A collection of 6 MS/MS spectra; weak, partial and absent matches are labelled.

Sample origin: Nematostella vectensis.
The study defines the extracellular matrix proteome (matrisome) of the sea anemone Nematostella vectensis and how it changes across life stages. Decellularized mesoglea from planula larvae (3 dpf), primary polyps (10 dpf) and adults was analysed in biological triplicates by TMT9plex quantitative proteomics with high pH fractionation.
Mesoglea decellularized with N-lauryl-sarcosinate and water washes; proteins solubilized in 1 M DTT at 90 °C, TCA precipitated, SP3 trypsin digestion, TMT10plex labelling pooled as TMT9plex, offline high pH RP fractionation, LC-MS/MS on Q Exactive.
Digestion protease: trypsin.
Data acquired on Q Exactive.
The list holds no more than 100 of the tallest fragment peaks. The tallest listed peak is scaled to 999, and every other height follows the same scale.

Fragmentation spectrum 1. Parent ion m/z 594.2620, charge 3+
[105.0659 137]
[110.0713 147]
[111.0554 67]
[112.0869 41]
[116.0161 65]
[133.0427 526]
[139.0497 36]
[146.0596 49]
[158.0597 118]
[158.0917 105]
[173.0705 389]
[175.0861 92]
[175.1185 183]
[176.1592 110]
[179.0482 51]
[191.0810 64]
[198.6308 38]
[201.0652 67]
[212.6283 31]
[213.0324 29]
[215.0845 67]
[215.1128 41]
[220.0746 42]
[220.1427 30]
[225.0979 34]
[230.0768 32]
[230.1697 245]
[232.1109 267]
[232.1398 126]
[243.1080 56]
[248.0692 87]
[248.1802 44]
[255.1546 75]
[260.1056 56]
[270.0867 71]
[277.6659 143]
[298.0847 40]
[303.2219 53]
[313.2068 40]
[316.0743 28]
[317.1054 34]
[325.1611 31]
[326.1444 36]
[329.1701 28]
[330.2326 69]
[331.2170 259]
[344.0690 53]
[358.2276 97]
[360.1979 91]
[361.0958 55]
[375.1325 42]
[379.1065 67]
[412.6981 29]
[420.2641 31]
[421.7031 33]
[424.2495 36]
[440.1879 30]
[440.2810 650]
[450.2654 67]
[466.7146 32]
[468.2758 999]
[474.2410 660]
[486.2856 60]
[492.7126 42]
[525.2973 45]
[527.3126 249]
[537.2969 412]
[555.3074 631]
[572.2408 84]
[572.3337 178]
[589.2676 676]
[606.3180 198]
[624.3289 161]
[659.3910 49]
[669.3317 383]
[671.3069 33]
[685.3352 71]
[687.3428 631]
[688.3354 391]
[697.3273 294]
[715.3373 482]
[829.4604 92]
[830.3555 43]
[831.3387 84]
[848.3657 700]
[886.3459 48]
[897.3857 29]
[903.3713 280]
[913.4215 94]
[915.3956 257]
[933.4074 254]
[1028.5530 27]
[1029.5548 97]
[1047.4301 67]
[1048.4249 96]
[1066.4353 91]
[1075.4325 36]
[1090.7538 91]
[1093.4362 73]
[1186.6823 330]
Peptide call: [TMT6plex]-THSC[Carbamidomethyl]W[Dioxidation]C[Carbamidomethyl]VDNQGR (good)
Fragment annotation: 468.2758 [b2], 848.3657 [y7], 589.2676 [y5], 474.2410 [y4], 440.2810 [a2], 555.3074 [b3], 687.3428 [a4], 133.0427 [C(cam) immonium], 715.3373 [b4], 537.2969 [b3-H2O], 688.3354 [y6], 697.3273 [b4-H2O], 232.1109 [internal C[Carbamidomethyl]V-CO], 331.2170 [b1], 915.3956 [b5-H2O], 933.4074 [b5], 527.3126 [a3], 230.1697 [cleaved tag], 175.1185 [y1], 110.0713 [H immonium], 232.1398 [y2], 158.0917 [y1-NH3], 1048.4249 [y8-H2O], 360.1979 [y3], 1066.4353 [y8], 248.0692 [internal SC[Carbamidomethyl]], 572.2408 [y5-NH3], 831.3387 [y7-NH3], 1093.4362 [b6], 450.2654 [b2-H2O], 379.1065 [internal C[Carbamidomethyl]W[Dioxidation]], 260.1056 [internal C[Carbamidomethyl]V], 243.1080 [internal NQ], 303.2219 [a1], 830.3555 [y7-H2O], 375.1325 [internal C[Carbamidomethyl]VD], 220.0746 [internal SC[Carbamidomethyl]-CO], 112.0869 [R-NH3 immonium], 215.1128 [y2-NH3], 1075.4325 [b6-H2O], 225.0979 [internal HS], 671.3069 [y6-NH3], 230.0768 [internal DN]

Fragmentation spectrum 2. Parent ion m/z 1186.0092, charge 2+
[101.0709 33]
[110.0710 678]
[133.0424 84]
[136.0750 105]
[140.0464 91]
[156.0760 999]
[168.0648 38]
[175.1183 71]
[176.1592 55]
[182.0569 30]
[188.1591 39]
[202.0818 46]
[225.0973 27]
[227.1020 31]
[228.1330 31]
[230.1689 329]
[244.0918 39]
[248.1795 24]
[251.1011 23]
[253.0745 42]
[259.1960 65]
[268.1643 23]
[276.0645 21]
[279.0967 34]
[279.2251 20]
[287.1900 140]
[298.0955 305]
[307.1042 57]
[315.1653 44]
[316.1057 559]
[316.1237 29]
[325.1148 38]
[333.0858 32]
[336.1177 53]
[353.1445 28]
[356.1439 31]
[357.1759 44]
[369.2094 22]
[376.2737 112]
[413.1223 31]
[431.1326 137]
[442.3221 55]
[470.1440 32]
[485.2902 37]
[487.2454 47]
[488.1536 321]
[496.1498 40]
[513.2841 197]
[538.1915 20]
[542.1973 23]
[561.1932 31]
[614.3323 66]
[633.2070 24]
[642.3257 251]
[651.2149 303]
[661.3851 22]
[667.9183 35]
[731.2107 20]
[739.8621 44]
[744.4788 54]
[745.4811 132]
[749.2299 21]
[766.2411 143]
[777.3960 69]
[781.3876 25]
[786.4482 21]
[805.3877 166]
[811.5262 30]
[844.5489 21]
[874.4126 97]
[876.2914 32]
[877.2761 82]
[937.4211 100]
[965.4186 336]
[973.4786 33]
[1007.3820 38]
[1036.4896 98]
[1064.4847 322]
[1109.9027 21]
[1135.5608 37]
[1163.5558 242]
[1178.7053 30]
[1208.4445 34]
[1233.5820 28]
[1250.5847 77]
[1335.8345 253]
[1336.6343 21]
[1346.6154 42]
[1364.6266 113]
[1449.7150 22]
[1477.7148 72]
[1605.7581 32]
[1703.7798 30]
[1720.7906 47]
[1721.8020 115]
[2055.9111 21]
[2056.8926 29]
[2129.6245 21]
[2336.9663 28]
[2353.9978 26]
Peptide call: [TMT6plex]-GPEEYC[Carbamidomethyl]VVSNLQDYGDC[Carbamidomethyl]H (firm)
Fragment annotation: 156.0760 [y1], 110.0710 [H immonium], 316.1057 [y2], 965.4186 [b6], 230.1689 [cleaved tag], 1064.4847 [b7], 488.1536 [y4], 298.0955 [y2-H2O], 651.2149 [y5], 642.3257 [b4], 1163.5558 [b8], 513.2841 [b3], 805.3877 [b5], 766.2411 [y6], 287.1900 [b1], 431.1326 [y3], 1364.6266 [b10], 136.0750 [Y immonium], 937.4211 [a6], 1036.4896 [a7], 133.0424 [C(cam) immonium], 877.2761 [y7-NH3], 1250.5847 [b9], 1477.7148 [b11], 777.3960 [a5], 614.3323 [a4], 259.1960 [a1], 336.1177 [internal DYG], 1720.7906 [b13], 202.0818 [internal SN], 357.1759 [internal LQD], 315.1653 [internal SNL], 1346.6154 [b10-H2O], 496.1498 [internal YGDC[Carbamidomethyl]], 244.0918 [internal QD], 1007.3820 [y8], 1135.5608 [a8], 485.2902 [a3], 279.0967 [internal DY], 101.0709 [Q immonium], 470.1440 [y4-H2O], 876.2914 [y7-H2O], 1605.7581 [b12], 333.0858 [internal GDC[Carbamidomethyl]], 413.1223 [y3-H2O], 356.1439 [internal PEE], 227.1020 [internal PE], 228.1330 [internal NL], 1703.7798 [b13-NH3], 633.2070 [y5-H2O], 251.1011 [internal DY-CO], 1449.7150 [a11], 276.0645 [internal DC[Carbamidomethyl]], 1336.6343 [a10], 2055.9111 [b16]

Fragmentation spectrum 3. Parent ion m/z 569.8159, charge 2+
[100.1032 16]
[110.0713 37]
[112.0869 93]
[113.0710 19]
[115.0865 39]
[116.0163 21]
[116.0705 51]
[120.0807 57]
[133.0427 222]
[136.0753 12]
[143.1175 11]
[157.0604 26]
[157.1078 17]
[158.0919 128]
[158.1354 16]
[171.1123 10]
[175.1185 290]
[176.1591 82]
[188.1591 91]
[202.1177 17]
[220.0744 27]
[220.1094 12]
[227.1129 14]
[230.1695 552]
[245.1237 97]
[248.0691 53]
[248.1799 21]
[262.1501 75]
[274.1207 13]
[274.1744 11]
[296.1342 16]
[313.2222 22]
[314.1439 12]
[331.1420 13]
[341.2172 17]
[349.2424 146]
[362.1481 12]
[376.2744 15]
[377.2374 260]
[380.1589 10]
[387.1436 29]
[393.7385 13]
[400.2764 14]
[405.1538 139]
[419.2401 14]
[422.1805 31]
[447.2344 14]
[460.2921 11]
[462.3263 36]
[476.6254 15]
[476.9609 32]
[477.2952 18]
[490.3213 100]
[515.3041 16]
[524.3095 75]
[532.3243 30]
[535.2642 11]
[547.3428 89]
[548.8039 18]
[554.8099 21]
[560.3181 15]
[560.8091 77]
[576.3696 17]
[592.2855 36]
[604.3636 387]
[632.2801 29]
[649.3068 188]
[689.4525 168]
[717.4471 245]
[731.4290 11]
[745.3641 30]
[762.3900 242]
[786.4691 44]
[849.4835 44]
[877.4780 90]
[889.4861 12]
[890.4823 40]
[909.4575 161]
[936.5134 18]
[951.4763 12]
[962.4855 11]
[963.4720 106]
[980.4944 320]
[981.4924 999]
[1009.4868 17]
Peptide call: [TMT6plex]-FLGGIC[Carbamidomethyl]SR (firm)
Fragment annotation: 230.1695 [cleaved tag], 604.3636 [b4], 175.1185 [y1], 377.2374 [b1], 717.4471 [b5], 762.3900 [y7], 133.0427 [C(cam) immonium], 649.3068 [y6], 689.4525 [a5], 349.2424 [a1], 405.1538 [y3-NH3], 158.0919 [y1-NH3], 490.3213 [b2], 245.1237 [y2-NH3], 112.0869 [R-NH3 immonium], 877.4780 [b6], 547.3428 [b3], 560.8091 [parent-H2O++], 262.1501 [y2], 120.0807 [F immonium], 248.0691 [internal C[Carbamidomethyl]S], 849.4835 [a6], 462.3263 [a2], 592.2855 [y5], 422.1805 [y3], 745.3641 [y7-NH3], 632.2801 [y6-NH3], 220.0744 [internal C[Carbamidomethyl]S-CO], 576.3696 [a4], 341.2172 [internal LGGI], 157.1078 [y1-H2O], 274.1207 [internal IC[Carbamidomethyl]], 331.1420 [internal GIC[Carbamidomethyl]], 143.1175 [internal LG-CO], 535.2642 [y4], 171.1123 [internal LG]

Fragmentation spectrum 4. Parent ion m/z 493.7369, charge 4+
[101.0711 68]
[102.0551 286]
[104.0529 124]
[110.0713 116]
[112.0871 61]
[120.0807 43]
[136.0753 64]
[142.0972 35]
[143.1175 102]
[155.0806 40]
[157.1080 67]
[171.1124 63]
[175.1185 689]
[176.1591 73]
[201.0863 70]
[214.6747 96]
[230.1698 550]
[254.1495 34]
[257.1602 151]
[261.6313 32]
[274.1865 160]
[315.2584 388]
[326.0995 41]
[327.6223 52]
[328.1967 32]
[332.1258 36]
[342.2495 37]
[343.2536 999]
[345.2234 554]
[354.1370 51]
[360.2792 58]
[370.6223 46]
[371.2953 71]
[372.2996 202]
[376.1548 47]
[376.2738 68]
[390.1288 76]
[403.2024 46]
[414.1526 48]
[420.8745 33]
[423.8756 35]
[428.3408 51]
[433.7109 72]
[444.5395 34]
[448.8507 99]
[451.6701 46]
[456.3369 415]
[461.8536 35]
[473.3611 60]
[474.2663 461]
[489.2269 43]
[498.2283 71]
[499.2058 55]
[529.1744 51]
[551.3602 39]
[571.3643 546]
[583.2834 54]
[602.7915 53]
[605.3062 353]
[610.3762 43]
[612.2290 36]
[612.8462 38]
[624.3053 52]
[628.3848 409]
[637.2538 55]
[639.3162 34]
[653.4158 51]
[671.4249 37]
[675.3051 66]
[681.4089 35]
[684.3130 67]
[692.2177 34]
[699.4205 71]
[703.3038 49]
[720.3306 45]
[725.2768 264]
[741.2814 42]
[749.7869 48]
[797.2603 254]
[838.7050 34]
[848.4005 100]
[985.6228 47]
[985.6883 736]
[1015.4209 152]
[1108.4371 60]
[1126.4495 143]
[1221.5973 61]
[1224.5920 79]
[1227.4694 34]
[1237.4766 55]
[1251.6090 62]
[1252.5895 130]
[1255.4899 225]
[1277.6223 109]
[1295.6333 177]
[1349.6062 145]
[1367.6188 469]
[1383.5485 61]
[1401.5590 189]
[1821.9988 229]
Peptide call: no peptide assigned

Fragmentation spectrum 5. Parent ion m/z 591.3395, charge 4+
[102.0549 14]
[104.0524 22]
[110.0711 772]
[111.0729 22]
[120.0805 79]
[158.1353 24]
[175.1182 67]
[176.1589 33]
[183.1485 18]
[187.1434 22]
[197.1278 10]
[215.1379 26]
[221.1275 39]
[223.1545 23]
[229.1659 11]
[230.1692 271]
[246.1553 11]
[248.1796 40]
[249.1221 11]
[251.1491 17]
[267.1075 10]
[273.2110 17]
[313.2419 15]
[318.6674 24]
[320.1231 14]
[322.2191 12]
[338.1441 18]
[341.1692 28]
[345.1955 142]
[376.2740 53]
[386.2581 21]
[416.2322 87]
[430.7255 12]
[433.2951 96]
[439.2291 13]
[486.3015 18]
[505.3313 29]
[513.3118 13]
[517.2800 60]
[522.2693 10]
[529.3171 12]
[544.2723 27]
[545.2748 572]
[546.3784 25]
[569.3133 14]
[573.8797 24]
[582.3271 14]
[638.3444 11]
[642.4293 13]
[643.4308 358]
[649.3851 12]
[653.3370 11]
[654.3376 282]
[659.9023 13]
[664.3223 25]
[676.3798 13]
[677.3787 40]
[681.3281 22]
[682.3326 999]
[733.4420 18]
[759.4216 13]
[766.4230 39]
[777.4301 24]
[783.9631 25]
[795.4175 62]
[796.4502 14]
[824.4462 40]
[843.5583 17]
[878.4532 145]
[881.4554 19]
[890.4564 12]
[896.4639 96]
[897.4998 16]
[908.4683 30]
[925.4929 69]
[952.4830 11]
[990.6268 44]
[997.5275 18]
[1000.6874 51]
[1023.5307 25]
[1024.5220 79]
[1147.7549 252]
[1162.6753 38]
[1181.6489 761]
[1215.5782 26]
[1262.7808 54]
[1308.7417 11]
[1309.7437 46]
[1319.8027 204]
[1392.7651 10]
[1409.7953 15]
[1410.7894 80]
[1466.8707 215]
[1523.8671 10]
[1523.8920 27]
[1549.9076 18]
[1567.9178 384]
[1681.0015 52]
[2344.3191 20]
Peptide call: [TMT6plex]-N[Deamidated]AEHITFGDFK[TMT6plex]PLGK[TMT6plex] (firm)
Fragment annotation: 682.3326 [b4], 110.0711 [H immonium], 545.2748 [b3], 1567.9178 [y10], 643.4308 [y4], 654.3376 [a4], 230.1692 [cleaved tag], 1147.7549 [y6], 1466.8707 [y9], 1319.8027 [y8], 878.4532 [b6-H2O], 345.1955 [b1], 896.4639 [b6], 433.2951 [y2], 416.2322 [b2], 120.0805 [F immonium], 795.4175 [b5], 517.2800 [a3], 1262.7808 [y7], 376.2740 [y1], 1681.0015 [y11], 1000.6874 [y5], 677.3787 [internal GDFK[TMT6plex]], 221.1275 [internal TF-CO], 505.3313 [internal FK[TMT6plex]], 1215.5782 [b9], 215.1379 [internal IT], 546.3784 [y3], 664.3223 [b4-H2O], 223.1545 [internal HI-CO], 187.1434 [internal IT-CO], 111.0729 [H immonium M+1], 338.1441 [internal AEH], 1549.9076 [y10-H2O], 251.1491 [internal HI], 320.1231 [internal FGD], 102.0549 [E immonium], 322.2191 [y4++], 249.1221 [internal TF], 197.1278 [internal IT-H2O], 267.1075 [internal EH], 522.2693 [b7++]

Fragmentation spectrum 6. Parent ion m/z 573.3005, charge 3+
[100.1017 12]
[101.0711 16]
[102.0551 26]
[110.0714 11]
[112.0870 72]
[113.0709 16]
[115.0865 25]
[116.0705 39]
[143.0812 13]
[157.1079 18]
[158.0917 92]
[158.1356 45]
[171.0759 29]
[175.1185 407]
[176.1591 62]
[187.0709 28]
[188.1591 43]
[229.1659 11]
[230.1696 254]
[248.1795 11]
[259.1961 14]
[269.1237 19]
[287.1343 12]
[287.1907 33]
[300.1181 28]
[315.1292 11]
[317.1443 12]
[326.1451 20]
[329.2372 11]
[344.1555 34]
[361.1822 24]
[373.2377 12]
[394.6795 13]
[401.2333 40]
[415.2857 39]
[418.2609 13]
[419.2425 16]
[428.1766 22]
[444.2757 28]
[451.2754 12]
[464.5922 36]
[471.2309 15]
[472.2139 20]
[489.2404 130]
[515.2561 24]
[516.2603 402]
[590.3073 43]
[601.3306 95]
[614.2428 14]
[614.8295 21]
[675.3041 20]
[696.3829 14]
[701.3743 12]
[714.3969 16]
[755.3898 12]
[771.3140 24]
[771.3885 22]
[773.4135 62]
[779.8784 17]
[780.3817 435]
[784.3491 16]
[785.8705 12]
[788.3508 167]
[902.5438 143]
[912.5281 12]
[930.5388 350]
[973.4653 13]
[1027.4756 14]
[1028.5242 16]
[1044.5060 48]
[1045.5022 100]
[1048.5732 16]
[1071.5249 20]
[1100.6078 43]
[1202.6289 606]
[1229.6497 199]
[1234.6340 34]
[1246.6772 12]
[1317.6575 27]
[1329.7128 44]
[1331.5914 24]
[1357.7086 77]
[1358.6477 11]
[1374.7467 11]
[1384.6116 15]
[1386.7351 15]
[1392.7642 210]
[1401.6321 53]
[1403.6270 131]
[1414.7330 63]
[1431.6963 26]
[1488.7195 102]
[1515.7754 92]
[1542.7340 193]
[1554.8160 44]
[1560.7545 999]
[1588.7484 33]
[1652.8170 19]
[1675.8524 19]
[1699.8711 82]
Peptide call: [TMT6plex]-GNDGK[TMT6plex]P[Oxidation]GEQGER (good)
Fragment annotation: 1202.6289 [y9], 175.1185 [y1], 516.2603 [b3], 930.5388 [b5], 230.1696 [cleaved tag], 1229.6497 [b8], 788.3508 [y7], 902.5438 [a5], 489.2404 [y4], 158.0917 [y1-NH3], 1357.7086 [b9], 112.0870 [R-NH3 immonium], 1414.7330 [b10], 1329.7128 [a9], 1100.6078 [b7], 401.2333 [b2], 344.1555 [y3-NH3], 287.1907 [b1], 300.1181 [internal P[Oxidation]GE], 1317.6575 [y10], 102.0551 [E immonium], 1431.6963 [y11], 361.1822 [y3], 428.1766 [internal P[Oxidation]GEQ], 675.3041 [y6], 472.2139 [y4-NH3], 157.1079 [y1-H2O], 101.0711 [Q immonium], 471.2309 [y4-H2O], 1386.7351 [a10], 259.1961 [a1], 614.2428 [internal P[Oxidation]GEQGE], 394.6795 [y7++], 373.2377 [a2], 287.1343 [y2-NH3], 912.5281 [b5-H2O], 315.1292 [internal GEQ]